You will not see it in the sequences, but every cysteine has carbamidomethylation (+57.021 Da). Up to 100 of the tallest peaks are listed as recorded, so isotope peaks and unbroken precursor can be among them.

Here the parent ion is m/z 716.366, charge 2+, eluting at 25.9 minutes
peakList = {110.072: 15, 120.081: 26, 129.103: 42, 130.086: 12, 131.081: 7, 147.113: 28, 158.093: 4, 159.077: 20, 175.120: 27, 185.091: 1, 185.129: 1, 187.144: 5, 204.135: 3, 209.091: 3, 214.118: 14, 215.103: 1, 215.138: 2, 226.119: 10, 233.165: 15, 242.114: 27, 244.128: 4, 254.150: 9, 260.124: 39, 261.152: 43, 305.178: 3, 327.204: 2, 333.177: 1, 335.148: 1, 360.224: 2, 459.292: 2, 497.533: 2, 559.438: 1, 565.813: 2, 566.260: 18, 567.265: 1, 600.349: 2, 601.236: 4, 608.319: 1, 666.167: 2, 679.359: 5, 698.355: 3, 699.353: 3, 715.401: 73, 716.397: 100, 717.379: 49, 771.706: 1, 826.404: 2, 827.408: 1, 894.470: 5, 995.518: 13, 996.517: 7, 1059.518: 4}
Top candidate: TGTLTTNHM(+15.99)VVNK, probability 0.99
Modified residues: oxidation on M9
Calculated mass: 1430.7188 Da
Bonds covered: 8 of 12
Order not shown by the fragments: T1-G2, T5-H8
Peak annotations:
- 110.072: immonium H
- 129.103: y1-H2O
- 130.086: y1-NH3
- 131.081: a2
- 147.113: y1
- 159.077: b2
- 187.144: TL-CO internal
- 214.118: VN internal
- 215.138: TL internal
- 242.114: b3-H2O
- 244.128: y2-NH3
- 260.124: b3
- 261.152: y2
- 360.224: y3
- 459.292: y4
- 826.404: b8
- 827.408: b8 iso1
- 1059.518: y9

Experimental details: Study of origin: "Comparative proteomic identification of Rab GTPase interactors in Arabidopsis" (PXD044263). Sample origin: Arabidopsis thaliana. Conditions of this sample: strain: Col-0; material: roots; treatment: naphthyl acetic acid; dose: 5 µM; time: 3 days after treatment (17 days growth); medium: 0.3x Murashige and Skoog, 1% sucrose, liquid; extract: anti-GFP co-immunoprecipitation of crosslinked microsomes. Protein cleavage by trypsin. Instrument = Q Exactive.